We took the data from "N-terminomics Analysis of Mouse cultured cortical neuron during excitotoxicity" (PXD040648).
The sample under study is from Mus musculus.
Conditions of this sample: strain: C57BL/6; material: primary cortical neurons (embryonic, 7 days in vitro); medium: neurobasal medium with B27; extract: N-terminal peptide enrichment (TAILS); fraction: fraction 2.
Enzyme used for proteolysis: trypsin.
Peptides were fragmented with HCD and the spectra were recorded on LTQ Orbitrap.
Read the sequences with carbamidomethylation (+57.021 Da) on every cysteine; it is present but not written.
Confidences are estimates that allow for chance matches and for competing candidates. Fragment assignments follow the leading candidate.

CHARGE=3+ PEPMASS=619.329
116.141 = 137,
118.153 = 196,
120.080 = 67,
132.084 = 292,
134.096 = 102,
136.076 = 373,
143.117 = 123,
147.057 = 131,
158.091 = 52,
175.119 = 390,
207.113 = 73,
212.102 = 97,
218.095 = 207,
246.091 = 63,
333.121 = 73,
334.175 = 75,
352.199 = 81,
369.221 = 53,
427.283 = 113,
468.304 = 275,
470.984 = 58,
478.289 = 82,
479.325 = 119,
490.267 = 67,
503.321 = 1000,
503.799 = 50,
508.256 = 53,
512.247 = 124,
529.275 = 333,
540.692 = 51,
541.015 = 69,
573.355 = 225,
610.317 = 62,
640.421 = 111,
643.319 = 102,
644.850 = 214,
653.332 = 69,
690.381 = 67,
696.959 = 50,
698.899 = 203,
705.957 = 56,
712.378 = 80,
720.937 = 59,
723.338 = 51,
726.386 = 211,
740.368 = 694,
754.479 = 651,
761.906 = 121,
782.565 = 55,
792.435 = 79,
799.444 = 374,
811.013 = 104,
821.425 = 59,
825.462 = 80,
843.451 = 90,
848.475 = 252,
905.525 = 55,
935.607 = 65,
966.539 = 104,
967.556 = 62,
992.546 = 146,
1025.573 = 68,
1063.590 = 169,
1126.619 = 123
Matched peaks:
- y1, 175.119
- y7, 799.444
- immonium Y, 136.076
- b9++, 529.275
- y11++, 644.850
- y12++, 726.386
- a2, 143.117
- y13++, 761.906
- y8++, 478.289
- b3, 334.175
- GFEK[Dimethyl] internal, 490.267
- immonium F, 120.080
- y1-NH3, 158.091
Best candidate: GIYAYGFEK[Dimethyl]PSAIQQR (40%); else another sequence or form (60%)